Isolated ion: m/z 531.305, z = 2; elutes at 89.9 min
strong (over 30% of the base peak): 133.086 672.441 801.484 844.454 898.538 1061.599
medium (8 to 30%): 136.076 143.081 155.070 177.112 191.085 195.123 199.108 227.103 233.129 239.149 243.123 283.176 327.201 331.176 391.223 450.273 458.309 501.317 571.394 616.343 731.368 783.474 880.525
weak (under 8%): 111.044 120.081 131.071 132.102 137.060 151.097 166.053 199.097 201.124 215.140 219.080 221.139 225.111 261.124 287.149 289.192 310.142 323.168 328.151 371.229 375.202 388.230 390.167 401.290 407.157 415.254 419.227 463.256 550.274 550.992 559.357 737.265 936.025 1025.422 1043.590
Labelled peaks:
m/z 132.102: y1
m/z 401.290: y3
m/z 458.309: y4
m/z 571.394: y5
m/z 672.441: y6
m/z 801.484: y7
m/z 898.538: y8
m/z 261.124: b2
m/z 390.167: b3
m/z 783.474: y7-18
m/z 880.525: y8-18
m/z 233.129: a2
m/z 1061.599: parent
m/z 199.108: int PE-28
m/z 215.140: int TL
m/z 227.103: int PE
m/z 310.142: int PET-18
m/z 328.151: int PET
m/z 136.076: imm. Y
Interpretation: YPETLGRLL
Assignment confidence: 99%
Could also be: none found
PTMs: none | Intensity explained: 52% | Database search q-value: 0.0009

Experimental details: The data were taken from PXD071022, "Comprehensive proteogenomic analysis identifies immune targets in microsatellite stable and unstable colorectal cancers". The material is from Homo sapiens. The sample: material: primary tumor tissue (rectum); clinical group: rectum adenocarcinoma; extract: HLA class I peptides (W6/32 immunoprecipitation). Enzyme field: none; sample not digested. Recorded on Orbitrap Ascend.